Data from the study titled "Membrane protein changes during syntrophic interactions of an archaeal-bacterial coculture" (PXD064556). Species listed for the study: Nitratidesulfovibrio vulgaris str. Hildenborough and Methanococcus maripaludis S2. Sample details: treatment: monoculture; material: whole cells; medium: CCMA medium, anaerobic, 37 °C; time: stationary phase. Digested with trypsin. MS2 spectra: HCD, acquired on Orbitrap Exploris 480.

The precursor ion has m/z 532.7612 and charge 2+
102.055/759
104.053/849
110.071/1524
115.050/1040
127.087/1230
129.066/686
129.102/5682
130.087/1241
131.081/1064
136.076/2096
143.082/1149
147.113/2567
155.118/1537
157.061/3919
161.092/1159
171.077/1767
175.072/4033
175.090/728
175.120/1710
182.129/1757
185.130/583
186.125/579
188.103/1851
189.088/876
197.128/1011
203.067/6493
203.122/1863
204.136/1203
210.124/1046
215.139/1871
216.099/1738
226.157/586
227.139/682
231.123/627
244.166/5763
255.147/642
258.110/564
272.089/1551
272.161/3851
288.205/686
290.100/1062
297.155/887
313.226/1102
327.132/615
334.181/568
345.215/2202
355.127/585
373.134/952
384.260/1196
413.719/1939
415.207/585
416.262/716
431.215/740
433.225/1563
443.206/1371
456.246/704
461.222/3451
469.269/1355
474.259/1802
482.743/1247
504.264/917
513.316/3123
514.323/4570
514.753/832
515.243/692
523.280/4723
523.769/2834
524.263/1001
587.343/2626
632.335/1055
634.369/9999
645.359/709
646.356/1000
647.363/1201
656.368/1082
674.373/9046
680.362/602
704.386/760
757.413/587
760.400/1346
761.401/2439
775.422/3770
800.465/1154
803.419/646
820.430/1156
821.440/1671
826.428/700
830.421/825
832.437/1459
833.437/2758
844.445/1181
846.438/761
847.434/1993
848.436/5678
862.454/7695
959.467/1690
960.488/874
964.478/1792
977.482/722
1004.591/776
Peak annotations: y1+ at 147.113; y2+ at 244.166; y3+ at 345.215; y4+ at 474.259; y5+ at 587.343; y6+ at 674.373; y7+ at 775.422; y8+ at 862.454; y9+ at 977.482; b2+ at 203.067; b3+ at 290.100; y1-H2O+ at 129.102; y1-NH3+ at 130.087; y2-H2O+ at 226.157; y2-NH3+ at 227.139; y4-H2O+ at 456.246; y6-H2O+ at 656.368; y7-H2O+ at 757.413; y8-H2O+ at 844.445; y9-H2O+ at 959.467; b3-H2O+ at 272.089; b4-H2O+ at 373.134; a2+ at 175.072; TSLE internal at 431.215; imm E at 102.055
Proposed peptide: SDSTSLETPK
Assignment confidence: 0.99
PTMs: none
Elemental formula: C43H73N11O20
Monoisotopic mass: 1063.5033 Da
Bond coverage: 9 of 9
Taxon: Methanococcus maripaludis